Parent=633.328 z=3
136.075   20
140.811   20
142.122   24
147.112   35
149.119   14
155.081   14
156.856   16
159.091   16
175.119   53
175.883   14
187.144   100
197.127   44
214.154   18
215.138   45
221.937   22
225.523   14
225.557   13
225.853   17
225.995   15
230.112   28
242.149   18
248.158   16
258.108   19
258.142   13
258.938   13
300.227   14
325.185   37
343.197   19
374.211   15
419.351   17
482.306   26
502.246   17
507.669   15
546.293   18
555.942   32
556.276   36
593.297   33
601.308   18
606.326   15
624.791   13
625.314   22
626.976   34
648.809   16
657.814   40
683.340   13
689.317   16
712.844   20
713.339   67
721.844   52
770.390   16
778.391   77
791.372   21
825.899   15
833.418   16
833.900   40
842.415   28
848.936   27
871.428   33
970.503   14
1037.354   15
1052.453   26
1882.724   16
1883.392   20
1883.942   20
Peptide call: LTQIQESQVTSHNKER
Match probability: 99%
Modifications: none | Chemical formula: C78H132N26O29 | Calculated monoisotopic mass: 1896.9654 Da | Intensity explained: 54% | Cleavages seen: 10 of 15 | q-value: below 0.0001 | Taxon: Homo sapiens | Precursor neutral mass: 1896.962 Da | Residues whose order the peaks leave open: L1-T2, S7-Q8, S11-H12, N13-E15
Identified fragments:
- y1, 175.119
- a2, 187.144
- b2-H2O, 197.127
- int(QI-CO), 214.154
- b2, 215.138
- int(TQ), 230.112
- int(QI), 242.149
- int(QE), 258.108
- int(KE), 258.142
- b3-H2O, 325.185
- b3, 343.197
- y4, 546.293
- y10(2+), 593.297
- y11-H2O(2+), 648.809
- y11(2+), 657.814
- y12-H2O(2+), 712.844
- y12-NH3(2+), 713.339
- y12(2+), 721.844
- y6, 770.390
- y13(2+), 778.391
- y14-H2O(2+), 833.418
- y14-NH3(2+), 833.900
- y14(2+), 842.415
- y7, 871.428
- y8, 970.503

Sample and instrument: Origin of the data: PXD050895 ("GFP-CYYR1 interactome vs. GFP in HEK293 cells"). The sample was prepared from Homo sapiens. Sample conditions: strain: HEK293; material: cell lysate; extract: GFP-Trap affinity pull-down. Enzyme: trypsin. Run on Q Exactive HF-X, fragmented with HCD.